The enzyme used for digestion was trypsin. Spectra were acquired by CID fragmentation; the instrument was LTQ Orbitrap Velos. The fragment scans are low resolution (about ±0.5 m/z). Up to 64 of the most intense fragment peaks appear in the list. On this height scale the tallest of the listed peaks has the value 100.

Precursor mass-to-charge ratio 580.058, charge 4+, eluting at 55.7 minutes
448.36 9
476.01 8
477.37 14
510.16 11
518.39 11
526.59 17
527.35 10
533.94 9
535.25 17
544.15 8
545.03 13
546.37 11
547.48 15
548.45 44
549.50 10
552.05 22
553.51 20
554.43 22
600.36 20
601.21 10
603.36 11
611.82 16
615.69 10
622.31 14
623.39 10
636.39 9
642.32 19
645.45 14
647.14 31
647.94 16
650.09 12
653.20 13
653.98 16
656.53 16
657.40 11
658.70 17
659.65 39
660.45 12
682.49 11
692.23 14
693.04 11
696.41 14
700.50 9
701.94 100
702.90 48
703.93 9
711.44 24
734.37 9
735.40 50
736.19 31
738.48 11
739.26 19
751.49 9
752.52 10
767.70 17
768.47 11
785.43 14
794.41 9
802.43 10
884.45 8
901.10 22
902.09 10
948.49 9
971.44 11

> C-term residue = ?
That is arginine (R).

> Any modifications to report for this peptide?
Yes. On the peptide: a SILAC label on K5, carbamidomethylation on C12, a SILAC label on K17 and a heavy SILAC label on R19.

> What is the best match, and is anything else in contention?
LTGIK(+4.03)HELQANC(+57.02)YEEVK(+4.03)DR(+6.02)
Estimated confidence: very high
Also possible: none

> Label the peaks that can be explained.
  548.45 b10²⁺
  611.82 y9²⁺
  647.14 y10²⁺
  656.53 y5
  701.94 y17³⁺
  711.44 y11²⁺
  735.40 y18³⁺
  785.43 y6
  901.10 y14²⁺
  948.49 y7

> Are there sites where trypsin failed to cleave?
No missed cleavages.

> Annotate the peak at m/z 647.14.
m/z 647.14 is y10²⁺: the last 10 residues (ANCYEEVKDR), charge 2+.